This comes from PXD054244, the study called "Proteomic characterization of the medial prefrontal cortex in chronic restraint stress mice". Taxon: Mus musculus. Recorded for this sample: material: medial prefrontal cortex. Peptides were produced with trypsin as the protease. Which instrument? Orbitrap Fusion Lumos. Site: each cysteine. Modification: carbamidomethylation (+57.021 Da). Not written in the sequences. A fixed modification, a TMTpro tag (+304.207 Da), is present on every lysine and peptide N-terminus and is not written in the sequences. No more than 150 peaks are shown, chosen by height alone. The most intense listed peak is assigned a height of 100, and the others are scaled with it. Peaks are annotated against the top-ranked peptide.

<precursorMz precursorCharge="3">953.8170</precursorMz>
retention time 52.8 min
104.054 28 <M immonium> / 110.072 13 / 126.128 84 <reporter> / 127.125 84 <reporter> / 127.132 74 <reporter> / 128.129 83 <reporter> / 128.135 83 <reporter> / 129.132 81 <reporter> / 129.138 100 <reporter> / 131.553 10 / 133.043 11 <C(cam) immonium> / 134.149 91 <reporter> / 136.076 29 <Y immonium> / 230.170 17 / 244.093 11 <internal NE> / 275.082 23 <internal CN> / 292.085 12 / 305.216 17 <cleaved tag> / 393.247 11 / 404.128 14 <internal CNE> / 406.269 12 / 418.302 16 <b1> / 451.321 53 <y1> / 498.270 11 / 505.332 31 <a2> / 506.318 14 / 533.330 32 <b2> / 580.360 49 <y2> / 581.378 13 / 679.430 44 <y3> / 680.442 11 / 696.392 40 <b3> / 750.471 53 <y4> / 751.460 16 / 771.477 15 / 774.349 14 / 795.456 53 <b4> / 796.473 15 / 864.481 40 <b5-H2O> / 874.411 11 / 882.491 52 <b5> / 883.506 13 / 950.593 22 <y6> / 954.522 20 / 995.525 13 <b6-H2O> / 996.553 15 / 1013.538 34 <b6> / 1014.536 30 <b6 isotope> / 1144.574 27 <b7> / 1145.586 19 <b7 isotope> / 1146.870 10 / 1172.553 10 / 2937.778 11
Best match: LDYVSMMCNEQAYSIAVEK (firm)
Formula: C112[13C]14H201N25[15N]4O39S3
Precursor error: +5.0 ppm
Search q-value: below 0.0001
Protein's organism: Mus musculus
Observed mass: 2858.429 Da
Stretches of unproven order: C8-Y13, S14-I15